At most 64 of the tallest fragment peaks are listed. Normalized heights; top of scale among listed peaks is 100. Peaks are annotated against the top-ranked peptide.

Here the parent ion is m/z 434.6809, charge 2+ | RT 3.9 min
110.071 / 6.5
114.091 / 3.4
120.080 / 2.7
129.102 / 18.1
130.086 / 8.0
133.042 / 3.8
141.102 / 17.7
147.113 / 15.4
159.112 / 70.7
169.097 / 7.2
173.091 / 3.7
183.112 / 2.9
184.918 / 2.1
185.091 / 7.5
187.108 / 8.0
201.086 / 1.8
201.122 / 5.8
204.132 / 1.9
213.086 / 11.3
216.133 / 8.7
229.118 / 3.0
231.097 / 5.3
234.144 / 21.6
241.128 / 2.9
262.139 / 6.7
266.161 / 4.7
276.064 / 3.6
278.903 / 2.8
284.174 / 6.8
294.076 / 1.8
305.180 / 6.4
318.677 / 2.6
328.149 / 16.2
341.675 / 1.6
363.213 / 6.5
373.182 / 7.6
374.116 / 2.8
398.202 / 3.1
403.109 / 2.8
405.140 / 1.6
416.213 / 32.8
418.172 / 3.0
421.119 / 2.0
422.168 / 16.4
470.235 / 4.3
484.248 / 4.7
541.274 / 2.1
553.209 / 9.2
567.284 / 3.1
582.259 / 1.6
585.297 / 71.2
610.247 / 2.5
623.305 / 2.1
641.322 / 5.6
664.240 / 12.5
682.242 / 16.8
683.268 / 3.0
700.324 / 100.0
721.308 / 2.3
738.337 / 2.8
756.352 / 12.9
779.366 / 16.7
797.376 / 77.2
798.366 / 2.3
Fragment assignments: 147.113 = y1 +K, 262.139 = y2 +D, 422.168 = y3 +C[Carbamidomethyl], 553.209 = y4 +M, 187.108 = b2 +SV, 129.102 = y1-H2O, 130.086 = y1-NH3, 405.140 = y3-NH3, 664.240 = y5-H2O, 169.097 = b2-H2O, 159.112 = a2, 403.109 = int. EMC[Carbamidomethyl]-H2O, 421.119 = int. EMC[Carbamidomethyl], 133.042 = imm. C(cam)
Top hit: SVEMC[Carbamidomethyl]DK - 0.98
Modifications: carbamidomethylation on C5
Molecular formula: C33H57N9O14S2
Calculated mass: 867.3466 Da
Matched intensity: 25%
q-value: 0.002
Precursor neutral mass: 867.347 Da
Order not fixed by the main ion series: S1-V2

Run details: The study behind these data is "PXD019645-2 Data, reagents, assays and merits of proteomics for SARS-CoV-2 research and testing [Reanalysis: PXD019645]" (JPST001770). Proteins were subjected to digestion with trypsin. Data were collected on Orbitrap Fusion Lumos.